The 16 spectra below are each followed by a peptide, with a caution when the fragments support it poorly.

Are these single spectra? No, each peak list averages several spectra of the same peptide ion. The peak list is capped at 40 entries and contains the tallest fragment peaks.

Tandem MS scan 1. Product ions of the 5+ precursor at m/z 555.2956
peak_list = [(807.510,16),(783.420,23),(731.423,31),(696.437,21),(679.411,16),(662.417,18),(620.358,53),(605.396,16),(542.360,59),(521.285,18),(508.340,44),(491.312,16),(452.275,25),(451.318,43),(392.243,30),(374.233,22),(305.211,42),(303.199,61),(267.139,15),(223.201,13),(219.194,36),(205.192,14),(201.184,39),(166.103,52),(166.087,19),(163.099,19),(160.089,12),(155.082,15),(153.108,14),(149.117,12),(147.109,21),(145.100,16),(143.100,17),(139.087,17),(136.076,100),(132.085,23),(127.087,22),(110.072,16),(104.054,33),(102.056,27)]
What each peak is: 451.318 = y1 | 508.340 = y2 | 605.396 = y3 | 303.199 = y3 2+ | 662.417 = y4 | 392.243 = b1 | 491.312 = b2 | 620.358 = b3 | 783.420 = b4 | 127.087 = internal-GP-CO | 155.082 = internal-GP | 102.056 = imm E | 104.054 = imm M | 110.072 = imm H | 136.076 = imm Y | 305.211 = whole tag
Matches:
  (+304.21)-SVEYMAAQGVEHLYEVGPGK(+304.21) | very likely, 90%
Species: Escherichia coli

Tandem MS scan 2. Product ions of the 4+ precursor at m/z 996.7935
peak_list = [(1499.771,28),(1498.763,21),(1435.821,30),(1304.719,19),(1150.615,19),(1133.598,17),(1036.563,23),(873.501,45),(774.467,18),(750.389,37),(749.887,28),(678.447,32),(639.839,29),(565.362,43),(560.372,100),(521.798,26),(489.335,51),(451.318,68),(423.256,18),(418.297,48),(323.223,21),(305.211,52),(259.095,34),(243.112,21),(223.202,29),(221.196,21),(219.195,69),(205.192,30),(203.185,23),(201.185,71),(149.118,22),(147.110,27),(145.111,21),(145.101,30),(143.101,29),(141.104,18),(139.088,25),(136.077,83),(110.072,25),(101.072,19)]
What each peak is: 451.318 = y1 | 565.362 = y2 | 678.447 = y3 | 1435.821 = y10 | 418.297 = b1 | 489.335 = b2 | 560.372 = b3 | 873.501 = b6 | 1036.563 = b7 | 1150.615 = b8 | 243.112 = internal-NQ | 101.072 = imm Q | 136.077 = imm Y | 305.211 = whole tag
Matches:
  (+304.21)-LAAPSEYNQVEYFSNVK(+304.21)PDLFADVINK(+304.21) | very likely, 90%
Species: Escherichia coli

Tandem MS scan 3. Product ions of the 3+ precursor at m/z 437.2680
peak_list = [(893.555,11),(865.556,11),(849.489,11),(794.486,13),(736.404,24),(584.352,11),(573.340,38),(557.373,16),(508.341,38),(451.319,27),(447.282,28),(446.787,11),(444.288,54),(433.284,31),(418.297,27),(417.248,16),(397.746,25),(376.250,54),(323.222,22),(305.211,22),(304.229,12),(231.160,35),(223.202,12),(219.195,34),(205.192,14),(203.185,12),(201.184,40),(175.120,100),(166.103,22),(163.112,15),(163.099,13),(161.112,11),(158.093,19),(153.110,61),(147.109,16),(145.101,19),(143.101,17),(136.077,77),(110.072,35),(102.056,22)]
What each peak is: 175.120 = y1 | 417.248 = y3 | 573.340 = y5 | 736.404 = y6 | 849.489 = y7 | 231.160 = b1 2+ | 794.486 = b4 | 397.746 = b4 2+ | 893.555 = b5 | 447.282 = b5 2+ | 158.093 = y1-NH3 | 557.373 = b2-NH3 | 865.556 = a5 | 102.056 = imm E | 136.077 = imm Y | 305.211 = whole tag
Matches:
  (+304.21)-RIYGVLER | near certain, 99%
Species: Escherichia coli

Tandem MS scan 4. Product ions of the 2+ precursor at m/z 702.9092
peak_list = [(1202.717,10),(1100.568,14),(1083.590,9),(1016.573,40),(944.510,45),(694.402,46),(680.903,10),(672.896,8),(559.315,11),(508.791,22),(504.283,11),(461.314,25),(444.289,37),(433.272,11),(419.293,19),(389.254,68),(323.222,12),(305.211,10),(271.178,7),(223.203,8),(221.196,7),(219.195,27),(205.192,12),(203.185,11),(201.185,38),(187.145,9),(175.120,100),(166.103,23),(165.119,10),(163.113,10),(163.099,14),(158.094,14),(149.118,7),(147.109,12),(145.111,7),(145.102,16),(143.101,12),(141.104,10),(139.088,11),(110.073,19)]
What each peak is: 175.120 = y1 | 389.254 = y3 | 504.283 = y4 | 944.510 = y8 | 461.314 = b1 | 1016.573 = b6 | 508.791 = b6 2+ | 559.315 = b7 2+ | 158.094 = y1-NH3 | 271.178 = y2-NH3 | 694.402 = precursor-NH3 2+ | 305.211 = whole tag
Matches:
  (+304.21)-RPLTEDTLR | near certain, 99%
Species: Escherichia coli

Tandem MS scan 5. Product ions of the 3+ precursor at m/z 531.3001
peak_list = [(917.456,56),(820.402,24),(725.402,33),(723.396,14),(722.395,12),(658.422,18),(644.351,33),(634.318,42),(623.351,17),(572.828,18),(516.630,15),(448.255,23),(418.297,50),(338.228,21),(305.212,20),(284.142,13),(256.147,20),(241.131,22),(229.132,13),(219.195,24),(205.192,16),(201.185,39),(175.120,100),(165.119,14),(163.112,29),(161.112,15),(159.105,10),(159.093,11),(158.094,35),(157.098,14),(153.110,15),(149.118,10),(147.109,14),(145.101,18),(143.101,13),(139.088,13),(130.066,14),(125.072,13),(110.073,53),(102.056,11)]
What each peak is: 175.120 = y1 | 448.255 = y4 | 634.318 = y6 | 820.402 = y7 | 917.456 = y8 | 418.297 = b1 | 338.228 = b3 2+ | 572.828 = b7 2+ | 623.351 = b8 2+ | 158.094 = y1-NH3 | 229.132 = y2-NH3 | 658.422 = b3-NH3 | 256.147 = internal-PW-CO | 284.142 = internal-PW | 102.056 = imm E | 159.093 = imm W | 305.212 = whole tag
Matches:
  (+304.21)-LTRPWGETTAR | near certain, 99%
Species: Escherichia coli

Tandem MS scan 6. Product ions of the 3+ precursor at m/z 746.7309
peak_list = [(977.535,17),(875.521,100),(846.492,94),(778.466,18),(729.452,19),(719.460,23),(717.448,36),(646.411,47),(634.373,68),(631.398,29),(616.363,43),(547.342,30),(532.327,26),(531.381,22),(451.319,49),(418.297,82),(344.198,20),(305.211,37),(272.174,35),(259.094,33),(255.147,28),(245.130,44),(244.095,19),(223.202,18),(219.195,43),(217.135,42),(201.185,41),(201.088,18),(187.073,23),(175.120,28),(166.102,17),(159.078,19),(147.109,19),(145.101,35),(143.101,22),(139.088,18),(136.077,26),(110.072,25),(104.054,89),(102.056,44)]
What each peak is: 175.120 = y1 | 272.174 = y2 | 532.327 = y4 | 631.398 = y5 | 778.466 = y6 | 875.521 = y7 | 418.297 = b1 | 531.381 = b2 | 646.411 = b3 | 717.448 = b4 | 846.492 = b5 | 977.535 = b6 | 255.147 = y2-NH3 | 159.078 = internal-DA-CO | 187.073 = internal-DA | 201.088 = internal-AE | 217.135 = internal-PF-CO | 245.130 = internal-PF | 344.198 = internal-PFV | 102.056 = imm E | 104.054 = imm M | 305.211 = whole tag
Matches:
  (+304.21)-LLDAEMADAEPFVFLPR | near certain, 99%
Species: Escherichia coli

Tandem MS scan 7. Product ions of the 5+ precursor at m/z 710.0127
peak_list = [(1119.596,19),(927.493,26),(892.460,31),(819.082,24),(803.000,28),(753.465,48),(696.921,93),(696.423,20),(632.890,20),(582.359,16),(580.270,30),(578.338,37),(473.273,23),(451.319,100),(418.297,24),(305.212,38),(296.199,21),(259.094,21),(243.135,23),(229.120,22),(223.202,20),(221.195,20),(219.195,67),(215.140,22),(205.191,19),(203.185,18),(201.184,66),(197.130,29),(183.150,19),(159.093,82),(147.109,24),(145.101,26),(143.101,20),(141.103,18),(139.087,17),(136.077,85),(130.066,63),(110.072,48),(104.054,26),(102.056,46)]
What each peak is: 451.319 = y1 | 473.273 = y5 2+ | 578.338 = y7 2+ | 632.890 = b6 2+ | 696.921 = b8 2+ | 753.465 = b9 2+ | 803.000 = b10 2+ | 102.056 = imm E | 110.072 = imm H | 159.093 = imm W | 305.212 = whole tag
Matches:
  (+304.21)-K(+304.21)AIVEDAGLVWSVVESVPIHEDIK(+304.21) | very likely, 90%

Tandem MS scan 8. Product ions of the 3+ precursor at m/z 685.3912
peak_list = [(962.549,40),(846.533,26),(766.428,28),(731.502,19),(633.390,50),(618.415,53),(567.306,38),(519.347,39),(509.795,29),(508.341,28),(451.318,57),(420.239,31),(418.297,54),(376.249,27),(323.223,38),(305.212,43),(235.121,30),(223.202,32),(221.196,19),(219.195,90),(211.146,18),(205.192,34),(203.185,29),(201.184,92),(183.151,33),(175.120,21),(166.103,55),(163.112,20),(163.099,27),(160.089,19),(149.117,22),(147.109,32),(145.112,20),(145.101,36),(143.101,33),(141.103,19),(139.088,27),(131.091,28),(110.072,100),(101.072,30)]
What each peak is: 451.318 = y1 | 508.341 = y2 | 766.428 = y4 | 519.347 = b2 | 618.415 = b3 | 731.502 = b4 | 846.533 = b5 | 101.072 = imm Q | 305.212 = whole tag
Matches:
  (+304.21)-TLVLDSQQVEEGK(+304.21) | near certain, 99%
Species: Escherichia coli

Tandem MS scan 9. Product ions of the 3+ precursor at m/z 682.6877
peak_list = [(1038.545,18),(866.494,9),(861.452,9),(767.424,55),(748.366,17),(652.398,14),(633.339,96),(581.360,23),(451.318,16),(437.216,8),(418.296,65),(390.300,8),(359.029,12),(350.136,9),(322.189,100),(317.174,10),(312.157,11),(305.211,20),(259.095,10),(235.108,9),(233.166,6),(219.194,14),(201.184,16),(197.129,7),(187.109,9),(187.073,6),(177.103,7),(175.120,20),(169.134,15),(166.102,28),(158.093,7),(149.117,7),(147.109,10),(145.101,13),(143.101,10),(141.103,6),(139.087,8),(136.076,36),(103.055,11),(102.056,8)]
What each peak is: 175.120 = y1 | 322.189 = y2 | 437.216 = y3 | 633.339 = y5 | 317.174 = y5 2+ | 748.366 = y6 | 861.452 = y7 | 418.296 = b1 | 581.360 = b2 | 652.398 = b3 | 767.424 = b4 | 866.494 = b5 | 1038.545 = b7 | 158.093 = y1-NH3 | 390.300 = a1 | 169.134 = internal-PV-CO | 187.073 = internal-AD | 197.129 = internal-PV | 235.108 = internal-YA | 312.157 = internal-DPV | 350.136 = internal-YAD | 136.076 = imm Y | 305.211 = whole tag
Matches:
  (+304.21)-IYADVN(+0.98)GFLDPVDFR | near certain, 99%
Species: Escherichia coli

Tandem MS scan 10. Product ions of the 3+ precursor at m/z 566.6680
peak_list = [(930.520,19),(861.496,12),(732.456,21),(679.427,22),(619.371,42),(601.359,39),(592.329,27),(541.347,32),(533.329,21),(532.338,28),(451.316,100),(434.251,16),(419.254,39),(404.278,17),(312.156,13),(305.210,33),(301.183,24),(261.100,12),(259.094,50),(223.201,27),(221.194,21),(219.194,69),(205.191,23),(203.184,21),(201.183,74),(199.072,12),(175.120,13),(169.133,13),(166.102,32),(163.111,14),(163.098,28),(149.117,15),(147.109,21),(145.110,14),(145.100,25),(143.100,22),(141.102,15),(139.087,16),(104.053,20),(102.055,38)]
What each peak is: 451.316 = y1 | 679.427 = y3 | 419.254 = b1 | 532.338 = b2 | 619.371 = b3 | 732.456 = b4 | 861.496 = b5 | 601.359 = b3-H2O | 930.520 = b6-H2O | 102.055 = imm E | 305.210 = whole tag
Matches:
  (+304.21)-NLSLESAIDK(+304.21) | near certain, 99%
Species: Escherichia coli

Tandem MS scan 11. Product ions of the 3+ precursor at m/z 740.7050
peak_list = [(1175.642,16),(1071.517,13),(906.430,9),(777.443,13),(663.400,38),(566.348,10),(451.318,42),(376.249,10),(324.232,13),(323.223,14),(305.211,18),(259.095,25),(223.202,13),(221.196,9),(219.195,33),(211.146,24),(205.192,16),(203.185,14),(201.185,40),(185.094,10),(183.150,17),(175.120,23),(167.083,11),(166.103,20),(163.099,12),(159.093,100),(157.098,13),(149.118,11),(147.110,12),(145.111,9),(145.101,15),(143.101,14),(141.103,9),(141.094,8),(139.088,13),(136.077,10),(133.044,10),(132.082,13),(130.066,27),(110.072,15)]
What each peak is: 451.318 = y1 | 566.348 = y2 | 663.400 = y3 | 777.443 = y4 | 1071.517 = b7 | 906.430 = b6-H2O | 133.044 = imm C(cam) | 159.093 = imm W | 305.211 = whole tag
Matches:
  (+304.21)-STSC(+57.02)PSFWWNPDK(+304.21) | very likely, 90%
Species: Escherichia coli

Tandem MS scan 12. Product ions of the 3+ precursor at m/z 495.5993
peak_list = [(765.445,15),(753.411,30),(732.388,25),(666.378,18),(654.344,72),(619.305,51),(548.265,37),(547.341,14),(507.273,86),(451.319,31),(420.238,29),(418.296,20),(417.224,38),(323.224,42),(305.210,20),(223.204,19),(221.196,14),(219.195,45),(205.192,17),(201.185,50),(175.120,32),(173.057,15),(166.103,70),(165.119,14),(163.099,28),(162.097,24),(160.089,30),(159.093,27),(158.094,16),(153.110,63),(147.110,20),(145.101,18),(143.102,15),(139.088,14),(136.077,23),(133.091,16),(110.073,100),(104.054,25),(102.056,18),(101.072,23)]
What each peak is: 175.120 = y1 | 417.224 = y4 | 548.265 = y5 | 619.305 = y6 | 732.388 = y7 | 507.273 = b2 | 654.344 = b3 | 753.411 = b4 | 158.094 = y1-NH3 | 101.072 = imm Q | 104.054 = imm M | 305.210 = whole tag
Matches:
  (+304.21)-SDFVLAMGQGR | near certain, 99%
Species: Escherichia coli

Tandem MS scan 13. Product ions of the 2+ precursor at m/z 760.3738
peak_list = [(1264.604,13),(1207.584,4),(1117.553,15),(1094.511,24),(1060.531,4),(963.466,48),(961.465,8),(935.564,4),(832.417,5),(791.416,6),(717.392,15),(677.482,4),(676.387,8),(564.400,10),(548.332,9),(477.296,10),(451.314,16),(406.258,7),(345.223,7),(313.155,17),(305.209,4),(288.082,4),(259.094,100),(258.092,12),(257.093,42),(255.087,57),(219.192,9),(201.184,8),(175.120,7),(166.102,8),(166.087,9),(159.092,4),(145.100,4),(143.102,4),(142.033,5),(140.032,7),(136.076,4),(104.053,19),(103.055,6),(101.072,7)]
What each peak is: 166.087 = y1 | 313.155 = y2 | 406.258 = b1 | 477.296 = b2 | 548.332 = b3 | 676.387 = b4 | 791.416 = b5 | 963.466 = b7 | 1094.511 = b8 | 1207.584 = b9 | 288.082 = internal-DGD | 101.072 = imm Q | 104.053 = imm M | 305.209 = whole tag
Matches:
  (+304.21)-TAAQDGDMIFF | near certain, 99%
Species: Escherichia coli

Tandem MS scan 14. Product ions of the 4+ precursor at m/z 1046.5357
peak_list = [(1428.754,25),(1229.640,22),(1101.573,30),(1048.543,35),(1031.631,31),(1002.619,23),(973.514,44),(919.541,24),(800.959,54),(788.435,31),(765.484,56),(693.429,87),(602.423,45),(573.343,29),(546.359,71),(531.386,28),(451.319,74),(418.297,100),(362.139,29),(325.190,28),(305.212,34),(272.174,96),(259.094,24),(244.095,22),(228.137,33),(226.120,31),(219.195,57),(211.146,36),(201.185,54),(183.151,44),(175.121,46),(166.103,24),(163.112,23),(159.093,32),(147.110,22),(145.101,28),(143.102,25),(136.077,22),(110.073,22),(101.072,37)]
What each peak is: 175.121 = y1 | 272.174 = y2 | 573.343 = y5 | 788.435 = y7 | 973.514 = y9 | 1101.573 = y10 | 1229.640 = y11 | 418.297 = b1 | 546.359 = b2 | 693.429 = b3 | 1031.631 = b6 | 244.095 = internal-AN(+0.98)G | 325.190 = internal-PLN | 101.072 = imm Q | 305.212 = whole tag
Matches:
  (+304.21)-LQFPQLNLDNLIPLNETAN(+0.98)GEN(+0.98)GAAQQGQSQSTLPR | toss-up, 60%
  (+304.21)-LQFPQLNLDNLIPLN(+0.98)ETANGEN(+0.98)GAAQQGQSQSTLPR | long shot, 10%
  (+304.21)-LQFPQLNLDNLIPLN(+0.98)ETAN(+0.98)GENGAAQQGQSQSTLPR | long shot, 10%
  another sequence or form | long shot, 20%
The fragments leave the site open.
Species: Escherichia coli

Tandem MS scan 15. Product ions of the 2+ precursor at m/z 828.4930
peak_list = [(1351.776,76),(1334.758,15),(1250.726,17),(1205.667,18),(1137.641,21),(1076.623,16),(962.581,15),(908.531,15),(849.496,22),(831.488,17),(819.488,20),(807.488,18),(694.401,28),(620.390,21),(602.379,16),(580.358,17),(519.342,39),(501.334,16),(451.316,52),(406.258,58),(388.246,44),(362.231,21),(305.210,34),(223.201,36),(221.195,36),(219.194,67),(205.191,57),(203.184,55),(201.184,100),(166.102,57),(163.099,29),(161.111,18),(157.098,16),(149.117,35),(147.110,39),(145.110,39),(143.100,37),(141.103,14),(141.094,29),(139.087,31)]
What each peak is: 451.316 = y1 | 580.358 = y2 | 694.401 = y3 | 807.488 = y4 | 908.531 = y5 | 1137.641 = y7 | 1250.726 = y8 | 406.258 = b1 | 519.342 = b2 | 620.390 = b3 | 849.496 = b5 | 962.581 = b6 | 1076.623 = b7 | 1205.667 = b8 | 501.334 = b2-H2O | 602.379 = b3-H2O | 831.488 = b5-H2O | 819.488 = precursor-H2O 2+ | 305.210 = whole tag
Matches:
  (+304.21)-TLTQTLNEK(+304.21) | near certain, 99%
Species: Escherichia coli

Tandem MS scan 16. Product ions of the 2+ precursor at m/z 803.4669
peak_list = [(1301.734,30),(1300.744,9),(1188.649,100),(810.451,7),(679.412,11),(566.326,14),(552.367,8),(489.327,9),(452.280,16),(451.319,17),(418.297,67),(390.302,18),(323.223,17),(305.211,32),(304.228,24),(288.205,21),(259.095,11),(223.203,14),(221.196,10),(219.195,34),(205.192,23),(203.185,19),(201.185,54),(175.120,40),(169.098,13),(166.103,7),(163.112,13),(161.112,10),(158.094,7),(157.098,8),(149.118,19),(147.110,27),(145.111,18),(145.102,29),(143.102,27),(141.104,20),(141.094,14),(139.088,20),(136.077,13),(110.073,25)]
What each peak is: 175.120 = y1 | 288.205 = y2 | 1188.649 = y10 | 418.297 = b1 | 158.094 = y1-NH3 | 1300.744 = b9-H2O | 1301.734 = b9-NH3 | 390.302 = a1 | 136.077 = imm Y | 305.211 = whole tag
Matches:
  (+304.21)-LPAVNNIYELR | very likely, 90%
Species: Escherichia coli

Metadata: Organism: Escherichia coli. For these spectra the fragmentation method was HCD.